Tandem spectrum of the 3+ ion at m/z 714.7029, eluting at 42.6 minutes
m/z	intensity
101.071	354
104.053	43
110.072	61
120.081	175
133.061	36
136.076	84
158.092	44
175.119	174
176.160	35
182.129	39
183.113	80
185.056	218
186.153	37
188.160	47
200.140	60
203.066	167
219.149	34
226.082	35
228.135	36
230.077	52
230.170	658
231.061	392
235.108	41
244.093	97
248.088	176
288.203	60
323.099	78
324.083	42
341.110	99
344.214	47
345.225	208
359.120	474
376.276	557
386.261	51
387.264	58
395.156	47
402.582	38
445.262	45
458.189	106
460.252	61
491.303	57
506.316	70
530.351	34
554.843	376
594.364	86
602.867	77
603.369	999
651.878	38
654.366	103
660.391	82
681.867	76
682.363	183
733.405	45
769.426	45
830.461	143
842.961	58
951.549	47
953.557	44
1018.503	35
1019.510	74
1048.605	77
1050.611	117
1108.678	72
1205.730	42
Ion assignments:
mz,ion
101.071,imm(Q)
104.053,imm(M)
120.081,imm(F)
136.076,imm(Y)
200.140,internal QV-CO
203.066,a2
228.135,internal QV
230.170,whole tag
231.061,b2
235.108,internal FS
244.093,internal DQ
341.110,b3-H2O
359.120,b3
376.276,y1
458.189,b4
491.303,y2
506.316,y4²⁺
554.843,y5²⁺
594.364,y6-H2O²⁺
603.369,y6²⁺
651.878,y7-NH3²⁺
654.366,y3
660.391,y7²⁺
733.405,internal PK(tmt)YD
769.426,y9²⁺
830.461,internal PPK(tmt)YD
842.961,y10²⁺
1108.678,y5
1205.730,y6
Interpretation: DDQVFSMNPPK(tmt)YDK(tmt)
Posterior probability: 99%
PTMs: a TMT 6/10/11-plex tag on K11 and a TMT 6/10/11-plex tag on K14 | Chemical formula: C90[13C]8H150N20[15N]2O29S | Calculated monoisotopic mass: 2141.0869 Da | Error: -0.0 ppm | Bond coverage: 11 of 13 | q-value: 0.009 | Protein match: Myosin-4 (Myh4, Q5SX39) | Organism: Mus musculus | Observed mass: 2141.087 Da

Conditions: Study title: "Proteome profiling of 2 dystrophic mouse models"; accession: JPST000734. The sample was prepared from Mus musculus. The sample: strain: C57BL/6 background; material: tibialis anterior muscle; health: mixed: healthy and Duchenne muscular dystrophy models; multiplexed genotypes: wild type, mdx, mdx52 (3 mice each); fraction: IEF fraction 28. Proteolytic enzyme: trypsin. MS2 spectra: HCD, acquired on Q Exactive.